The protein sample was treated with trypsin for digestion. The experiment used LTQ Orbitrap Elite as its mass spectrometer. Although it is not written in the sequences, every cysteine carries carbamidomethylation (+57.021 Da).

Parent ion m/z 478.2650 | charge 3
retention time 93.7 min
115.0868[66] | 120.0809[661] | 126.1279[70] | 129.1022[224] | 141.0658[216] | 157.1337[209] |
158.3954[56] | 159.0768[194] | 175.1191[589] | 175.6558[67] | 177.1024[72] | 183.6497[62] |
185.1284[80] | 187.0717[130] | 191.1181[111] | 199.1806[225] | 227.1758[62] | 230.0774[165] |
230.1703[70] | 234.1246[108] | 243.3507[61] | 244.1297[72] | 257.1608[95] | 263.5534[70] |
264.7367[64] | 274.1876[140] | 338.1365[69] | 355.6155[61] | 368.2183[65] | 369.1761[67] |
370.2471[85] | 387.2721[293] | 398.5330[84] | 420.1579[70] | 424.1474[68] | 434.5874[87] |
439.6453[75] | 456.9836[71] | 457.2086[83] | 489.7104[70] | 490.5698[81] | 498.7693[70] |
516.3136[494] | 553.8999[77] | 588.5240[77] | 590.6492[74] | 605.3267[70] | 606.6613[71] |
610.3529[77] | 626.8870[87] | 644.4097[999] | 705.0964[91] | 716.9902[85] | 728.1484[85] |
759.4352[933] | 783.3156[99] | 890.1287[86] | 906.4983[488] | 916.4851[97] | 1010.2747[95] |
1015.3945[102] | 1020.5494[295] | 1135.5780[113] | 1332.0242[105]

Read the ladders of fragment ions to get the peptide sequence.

With a charge of 3+, the precursor at m/z 478.2650 amounts to 1431.773 Da as a neutral molecule.

From the C-terminus, the y series, with water plus one proton (19.018) as its origin:
y1 175.1191: +156.1013 = R
y2 274.1876: +99.0685 = V
y3 387.2721: +113.0845 = L/I
y4 516.3136: +129.0415 = E
y5 644.4097: +128.0961 = K
y6 759.4352: +115.0255 = D
y7 906.4983: +147.0631 = F
y8 1020.5494: +114.0511 = N
y9 1135.5780: +115.0286 = D
MH+ - last y ion: 297.20 = an unread stretch

So far the sequence reads <gap 297.20>DNFDKELVR, with masses in place of the unread parts. Leu and Ile weigh the same, so both are written L.

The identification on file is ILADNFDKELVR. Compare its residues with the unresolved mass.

297.20 Da is ILA, whose residues add up to 297.205.
Total: 1431.772 Da calculated, 1431.773 Da from the precursor.

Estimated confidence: 0.99
Peak annotations:
ion	m/z
imm. F	120.0809
int. LA-CO	157.1337
int. AD-CO	159.0768
y1	175.1191
int. LA	185.1284
int. AD	187.0717
a2	199.1806
b2	227.1758
int. DN	230.0774
int. DK	244.1297
y2-NH3	257.1608
y2	274.1876
y3-NH3	370.2471
y3	387.2721
y4	516.3136
y5	644.4097
y6	759.4352
y7	906.4983
y8	1020.5494
y9	1135.5780